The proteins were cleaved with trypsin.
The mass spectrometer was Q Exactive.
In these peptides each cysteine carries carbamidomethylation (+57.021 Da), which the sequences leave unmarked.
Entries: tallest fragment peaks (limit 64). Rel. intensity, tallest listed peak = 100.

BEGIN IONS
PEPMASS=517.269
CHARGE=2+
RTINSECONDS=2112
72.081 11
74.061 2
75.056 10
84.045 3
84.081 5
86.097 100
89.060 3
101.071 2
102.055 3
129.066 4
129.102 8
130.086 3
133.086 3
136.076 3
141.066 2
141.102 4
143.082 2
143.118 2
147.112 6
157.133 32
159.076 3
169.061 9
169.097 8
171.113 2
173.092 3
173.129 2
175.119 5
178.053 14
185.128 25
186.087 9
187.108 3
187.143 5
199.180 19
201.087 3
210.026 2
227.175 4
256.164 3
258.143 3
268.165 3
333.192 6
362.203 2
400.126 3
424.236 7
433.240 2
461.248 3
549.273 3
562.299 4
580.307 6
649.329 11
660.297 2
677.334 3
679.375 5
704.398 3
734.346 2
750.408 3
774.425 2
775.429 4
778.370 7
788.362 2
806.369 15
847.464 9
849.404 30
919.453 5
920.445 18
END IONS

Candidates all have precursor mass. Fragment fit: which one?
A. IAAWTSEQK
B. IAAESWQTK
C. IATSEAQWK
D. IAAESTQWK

Candidate D: IAAESTQWK. Matched b and y ions: 6 for A, 8 for B, 6 for C and 10 for D.

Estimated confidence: 99%
Peak labels:
147.112 → y1
333.192 → y2
461.248 → y3
562.299 → y4
649.329 → y5
778.370 → y6
849.404 → y7
920.445 → y8
185.128 → b2
256.164 → b3
129.102 → y1-H2O
130.086 → y1-NH3
157.133 → a2
143.082 → internal AA
173.092 → internal AE-CO
201.087 → internal AE
74.061 → T immonium
84.045 → E-H2O immonium
84.081 → K-NH3 immonium
86.097 → L/I immonium
101.071 → Q immonium
102.055 → E immonium